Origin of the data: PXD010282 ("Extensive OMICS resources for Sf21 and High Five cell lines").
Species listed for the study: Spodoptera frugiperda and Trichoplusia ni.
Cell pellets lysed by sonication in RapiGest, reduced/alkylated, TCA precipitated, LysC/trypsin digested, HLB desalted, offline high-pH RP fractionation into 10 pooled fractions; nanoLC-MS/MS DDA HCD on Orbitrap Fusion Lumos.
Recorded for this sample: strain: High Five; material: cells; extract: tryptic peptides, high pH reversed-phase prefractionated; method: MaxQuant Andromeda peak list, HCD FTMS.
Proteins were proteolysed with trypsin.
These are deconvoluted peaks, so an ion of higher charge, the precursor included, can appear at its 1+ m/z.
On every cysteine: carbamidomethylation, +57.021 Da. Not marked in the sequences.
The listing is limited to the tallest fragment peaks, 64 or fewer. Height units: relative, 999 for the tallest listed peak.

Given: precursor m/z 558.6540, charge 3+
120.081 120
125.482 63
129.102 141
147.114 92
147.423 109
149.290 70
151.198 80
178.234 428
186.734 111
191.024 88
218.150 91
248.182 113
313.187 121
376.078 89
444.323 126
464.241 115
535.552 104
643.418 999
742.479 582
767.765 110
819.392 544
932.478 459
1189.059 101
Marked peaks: imm F 120.081; y1-H2O 129.102; y1 147.114; y2 218.150; AQL internal 313.187; y4 444.323; y6 643.418; y7 742.479; b7 819.392; b8 932.478
Best candidate: TKFSPEELVAQLLAK, probability 99%
Modified residues: none
Chemical formula: C77H128N18O23
Calculated monoisotopic mass: 1672.9400 Da
Precursor error: +0.1 ppm
Cleavages seen: 6 of 14
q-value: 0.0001
Source protein: Hypoxia up-regulated protein 1 (LOC113508064, A0A7E5X2D5)
Protein positions: 135-149
Protein's organism: Trichoplusia ni
Neutral mass: 1672.940 Da
Stretches of unproven order: T1-E7, A10-Q11